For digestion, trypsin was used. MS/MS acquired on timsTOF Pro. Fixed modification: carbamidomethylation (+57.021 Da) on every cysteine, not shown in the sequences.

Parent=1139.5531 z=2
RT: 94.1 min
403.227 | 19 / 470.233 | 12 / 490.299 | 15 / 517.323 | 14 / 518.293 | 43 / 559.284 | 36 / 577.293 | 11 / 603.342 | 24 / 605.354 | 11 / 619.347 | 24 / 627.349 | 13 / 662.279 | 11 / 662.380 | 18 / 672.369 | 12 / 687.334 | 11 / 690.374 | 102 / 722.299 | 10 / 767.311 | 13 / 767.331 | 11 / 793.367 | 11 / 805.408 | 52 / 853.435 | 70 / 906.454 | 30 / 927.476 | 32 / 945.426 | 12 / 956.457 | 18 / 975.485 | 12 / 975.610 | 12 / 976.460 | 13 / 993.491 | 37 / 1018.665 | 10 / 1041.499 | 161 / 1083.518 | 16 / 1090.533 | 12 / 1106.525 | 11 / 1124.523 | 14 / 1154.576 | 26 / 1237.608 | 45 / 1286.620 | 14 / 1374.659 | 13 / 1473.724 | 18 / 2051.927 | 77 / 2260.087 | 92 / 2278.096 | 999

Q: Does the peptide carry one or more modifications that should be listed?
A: No modification to report.

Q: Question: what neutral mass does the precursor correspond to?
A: That works out to 2277.092 Da: (m/z − 1.00728) × 2.

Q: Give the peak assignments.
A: y3 = 403.227, y5 = 603.342, y7 = 853.435, y9 = 1041.499, y10 = 1154.576, y19 = 2051.927, b5 = 518.293, b6 = 619.347, b7 = 690.374, b8 = 805.408, b9 = 906.454, b10 = 993.491, b11 = 1124.523, b12 = 1237.608, y17-18(2+) = 945.426, b7-18 = 672.369, b10-18 = 975.485, b11-18 = 1106.525, a5 = 490.299, a7 = 662.380, precursor = 2278.096

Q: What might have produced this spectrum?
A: LLSGFTADTSMLGMYSSLVER 0.99

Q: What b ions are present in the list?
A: b5, b6, b7, b8, b9, b10, b11 and b12.